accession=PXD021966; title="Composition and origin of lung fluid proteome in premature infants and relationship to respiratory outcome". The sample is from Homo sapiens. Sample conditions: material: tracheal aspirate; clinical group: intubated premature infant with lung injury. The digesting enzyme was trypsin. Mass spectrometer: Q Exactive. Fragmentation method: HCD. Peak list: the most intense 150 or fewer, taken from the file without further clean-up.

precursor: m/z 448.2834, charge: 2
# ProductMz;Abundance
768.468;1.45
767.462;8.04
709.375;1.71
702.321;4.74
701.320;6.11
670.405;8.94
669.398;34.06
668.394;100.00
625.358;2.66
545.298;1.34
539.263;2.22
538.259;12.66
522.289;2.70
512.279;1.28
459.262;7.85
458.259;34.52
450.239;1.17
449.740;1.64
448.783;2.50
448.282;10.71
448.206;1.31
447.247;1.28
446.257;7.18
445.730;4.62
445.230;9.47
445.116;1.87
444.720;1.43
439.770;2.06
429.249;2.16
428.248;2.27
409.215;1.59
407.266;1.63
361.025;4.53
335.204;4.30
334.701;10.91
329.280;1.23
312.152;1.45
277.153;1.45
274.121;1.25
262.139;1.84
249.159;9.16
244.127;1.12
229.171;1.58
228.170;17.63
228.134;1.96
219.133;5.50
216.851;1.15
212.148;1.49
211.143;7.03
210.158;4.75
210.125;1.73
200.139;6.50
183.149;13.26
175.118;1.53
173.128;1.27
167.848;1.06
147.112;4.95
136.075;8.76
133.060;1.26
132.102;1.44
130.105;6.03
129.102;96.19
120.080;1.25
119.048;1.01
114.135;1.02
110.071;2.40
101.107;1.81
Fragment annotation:
ion	m/z
y1 +K	147.112
y2 +D	262.139
y4 +PV	458.259
y6 +PL	668.394
y6²⁺	334.701
y7 +V	767.462
b2 +KV	228.170
y1-H2O	129.102
y2-H2O	244.127
b2-H2O	210.158
b2-NH3	211.143
a1	101.107
parent-NH3²⁺	439.770
parent²⁺	448.282
internal PVD	312.152
internal VPLP	407.266
internal PLPVD	522.289
y1-H2O+i	130.105
b2-NH3+i	212.148
b2+i	229.171
y6²⁺+i	335.204
parent²⁺+i	448.783
y4+i	459.262
y6+i	669.398
y6+2i	670.405
y7+i	768.468
Putative peptide: KVPLPVDK
How sure: 98%
PTMs: none | Chemical formula: C42H74N10O11 | Error: -1.8 ppm | Intensity explained: 73% | Cleavages seen: 5 of 7 | Taxon: Homo sapiens | Termini: one end was not made by the enzyme